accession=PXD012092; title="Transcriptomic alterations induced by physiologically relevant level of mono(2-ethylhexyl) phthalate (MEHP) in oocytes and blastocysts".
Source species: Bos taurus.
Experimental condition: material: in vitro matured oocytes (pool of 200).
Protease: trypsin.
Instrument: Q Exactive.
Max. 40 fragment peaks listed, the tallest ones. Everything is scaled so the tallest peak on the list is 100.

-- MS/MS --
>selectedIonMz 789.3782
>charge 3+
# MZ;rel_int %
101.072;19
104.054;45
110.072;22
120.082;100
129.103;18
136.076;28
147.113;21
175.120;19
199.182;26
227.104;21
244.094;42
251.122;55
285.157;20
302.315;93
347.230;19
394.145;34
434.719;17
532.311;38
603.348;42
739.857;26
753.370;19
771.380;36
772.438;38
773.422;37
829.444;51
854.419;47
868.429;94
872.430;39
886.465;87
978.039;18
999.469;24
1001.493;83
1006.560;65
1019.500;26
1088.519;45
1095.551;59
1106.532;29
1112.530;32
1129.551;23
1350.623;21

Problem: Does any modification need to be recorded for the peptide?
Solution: None.

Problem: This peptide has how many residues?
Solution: The peptide has 22 residues.

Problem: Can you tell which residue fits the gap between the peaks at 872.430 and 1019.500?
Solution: gap=147.070; residue=phenylalanine (F); residue mass=147.068

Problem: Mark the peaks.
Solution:
m/z 147.11: y1 +K
m/z 347.23: y3 +TV
m/z 532.31: y5 +GQ
m/z 603.35: y6 +A
m/z 829.44: y8 +PE
m/z 886.47: y9 +G
m/z 1001.49: y10 +D
m/z 1129.55: y11 +Q
m/z 771.38: b7
m/z 872.43: b8 +T
m/z 1019.50: b9 +F
m/z 1106.53: b10 +S
m/z 129.10: y1-H2O
m/z 1112.53: y11-NH3
m/z 753.37: b7-H2O
m/z 854.42: b8-H2O
m/z 1088.52: b10-H2O
m/z 227.10: internal PE
m/z 244.09: internal QD
m/z 101.07: imm. Q
m/z 104.05: imm. M
m/z 110.07: imm. H
m/z 120.08: imm. F

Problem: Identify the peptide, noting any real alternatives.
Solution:
#1 HFQGTSLTFSMQDGPEAGQTVK (0.99)

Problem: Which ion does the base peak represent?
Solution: The identity of the m/z 120.082 peak is imm. F: the immonium ion of phenylalanine.

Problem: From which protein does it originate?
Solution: Bis(5'-adenosyl)-triphosphatase (FHIT, Q1KZG4), residues 72 to 93.